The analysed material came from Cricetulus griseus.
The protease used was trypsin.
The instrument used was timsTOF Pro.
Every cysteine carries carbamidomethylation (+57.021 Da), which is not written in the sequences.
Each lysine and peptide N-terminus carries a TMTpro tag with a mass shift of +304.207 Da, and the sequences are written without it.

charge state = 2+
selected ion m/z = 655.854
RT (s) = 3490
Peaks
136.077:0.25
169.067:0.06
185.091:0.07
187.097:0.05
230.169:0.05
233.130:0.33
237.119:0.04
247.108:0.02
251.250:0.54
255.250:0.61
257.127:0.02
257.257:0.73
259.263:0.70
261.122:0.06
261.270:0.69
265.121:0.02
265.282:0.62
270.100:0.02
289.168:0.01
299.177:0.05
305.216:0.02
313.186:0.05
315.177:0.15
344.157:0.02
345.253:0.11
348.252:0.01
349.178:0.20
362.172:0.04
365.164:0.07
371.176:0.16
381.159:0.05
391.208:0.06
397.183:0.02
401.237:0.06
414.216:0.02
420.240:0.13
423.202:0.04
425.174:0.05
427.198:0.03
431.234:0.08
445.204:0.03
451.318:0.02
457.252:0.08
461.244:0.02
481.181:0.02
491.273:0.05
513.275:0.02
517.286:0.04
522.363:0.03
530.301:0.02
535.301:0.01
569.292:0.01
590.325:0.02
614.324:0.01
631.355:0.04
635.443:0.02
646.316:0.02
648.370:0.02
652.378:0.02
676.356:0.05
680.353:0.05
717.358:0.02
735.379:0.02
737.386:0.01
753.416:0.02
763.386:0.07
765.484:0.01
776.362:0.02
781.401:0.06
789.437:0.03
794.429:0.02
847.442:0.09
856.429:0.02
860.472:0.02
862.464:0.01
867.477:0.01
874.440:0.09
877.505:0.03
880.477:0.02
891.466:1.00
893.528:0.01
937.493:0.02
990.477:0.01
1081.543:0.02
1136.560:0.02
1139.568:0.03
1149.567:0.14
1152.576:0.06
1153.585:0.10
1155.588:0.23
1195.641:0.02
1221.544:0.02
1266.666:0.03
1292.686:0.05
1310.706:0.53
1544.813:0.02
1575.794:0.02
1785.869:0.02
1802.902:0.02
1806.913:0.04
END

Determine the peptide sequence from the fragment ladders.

For precursor m/z 655.854 and charge 2+: neutral mass 1309.693 Da.

Reading the y ions from the C-terminus, with water plus a proton (19.018) as the start:
y? 431.234: +412.216 = a stretch of undetermined residues
y? 530.301: +99.067 = V
y? 631.355: +101.054 = T
y? 794.429: +163.074 = Y
y? 891.466: +97.037 = P
Going from the last y ion to the whole peptide (MH+): 419.23 = D with the terminal +304.21

b ladder as read from the N-terminus, with a proton (1.007) as the base:
b1 420.240: +419.233 = D with the terminal +304.21
b2 517.286: +97.046 = P
b3 680.353: +163.067 = Y
b4 781.401: +101.048 = T
b5 880.477: +99.076 = V
b6 937.493: +57.016 = G
The gap from the last b ion to the whole peptide (MH+, less water) is 355.20, which corresponds to a stretch of undetermined residues

Result: DPYTVG{355.20}, incomplete where a mass is shown.

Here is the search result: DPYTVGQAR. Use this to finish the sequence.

QAR accounts for the 355.20 gap (calc. 355.197).
Whole peptide: calculated 1309.695 Da, measured 1309.693.

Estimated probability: 99%
Labelled peaks:
- 431.23: y4
- 530.30: y5
- 631.36: y6
- 794.43: y7
- 891.47: y8
- 420.24: b1
- 517.29: b2
- 680.35: b3
- 781.40: b4
- 880.48: b5
- 937.49: b6
- 414.22: y4-NH3
- 513.28: y5-NH3
- 614.32: y6-NH3
- 874.44: y8-NH3
- 763.39: b4-H2O
- 862.46: b5-H2O
- 1310.71: parent
- 136.08: immonium Y
- 305.22: tag ion